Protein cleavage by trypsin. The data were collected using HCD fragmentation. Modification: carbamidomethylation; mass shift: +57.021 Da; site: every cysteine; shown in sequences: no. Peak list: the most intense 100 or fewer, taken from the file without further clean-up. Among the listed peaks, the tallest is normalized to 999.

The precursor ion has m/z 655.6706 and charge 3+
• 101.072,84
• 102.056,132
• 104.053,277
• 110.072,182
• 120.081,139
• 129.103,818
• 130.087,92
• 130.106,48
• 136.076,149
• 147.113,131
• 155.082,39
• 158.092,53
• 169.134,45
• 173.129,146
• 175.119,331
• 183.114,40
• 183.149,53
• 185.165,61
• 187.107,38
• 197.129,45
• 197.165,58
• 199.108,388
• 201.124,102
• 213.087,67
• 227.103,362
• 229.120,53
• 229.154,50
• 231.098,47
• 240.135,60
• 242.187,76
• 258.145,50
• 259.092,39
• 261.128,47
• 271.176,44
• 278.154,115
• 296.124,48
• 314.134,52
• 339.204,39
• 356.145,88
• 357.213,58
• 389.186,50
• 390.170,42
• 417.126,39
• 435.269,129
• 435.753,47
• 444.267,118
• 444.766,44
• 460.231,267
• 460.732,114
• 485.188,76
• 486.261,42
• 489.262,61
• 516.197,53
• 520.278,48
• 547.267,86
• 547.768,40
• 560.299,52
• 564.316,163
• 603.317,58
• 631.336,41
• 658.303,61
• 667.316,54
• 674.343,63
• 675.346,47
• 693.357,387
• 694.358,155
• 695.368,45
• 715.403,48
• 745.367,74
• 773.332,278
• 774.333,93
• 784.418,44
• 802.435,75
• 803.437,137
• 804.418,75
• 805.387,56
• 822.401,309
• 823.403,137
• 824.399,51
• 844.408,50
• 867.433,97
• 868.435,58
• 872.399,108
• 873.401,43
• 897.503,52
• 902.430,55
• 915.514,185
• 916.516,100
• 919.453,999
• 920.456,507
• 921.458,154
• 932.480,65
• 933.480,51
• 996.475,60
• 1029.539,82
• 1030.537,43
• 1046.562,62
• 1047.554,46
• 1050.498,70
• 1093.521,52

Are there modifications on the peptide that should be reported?
No modification to report.

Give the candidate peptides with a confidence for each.
KLKTEDSLMPEEEFLR
Confidence: 99%

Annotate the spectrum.
  102.056 imm E
  104.053 imm M
  120.081 imm F
  158.092 y1-NH3
  175.119 y1
  242.187 b2
  271.176 y2-NH3
  356.145 internal PEE
  435.269 y3
  460.231 y7++
  460.732 y7++ M+1
  485.188 internal PEEE
  564.316 y4
  693.357 y5
  694.358 y5 M+1
  695.368 y5 M+2
  715.403 b6
  784.418 b7-H2O
  802.435 b7
  822.401 y6
  823.403 y6 M+1
  824.399 y6 M+2
  897.503 b8-H2O
  902.430 y7-NH3
  915.514 b8
  916.516 b8 M+1
  919.453 y7
  920.456 y7 M+1
  921.458 y7 M+2
  1029.539 b9-NH3
  1030.537 b9-NH3 M+1
  1046.562 b9
  1050.498 y8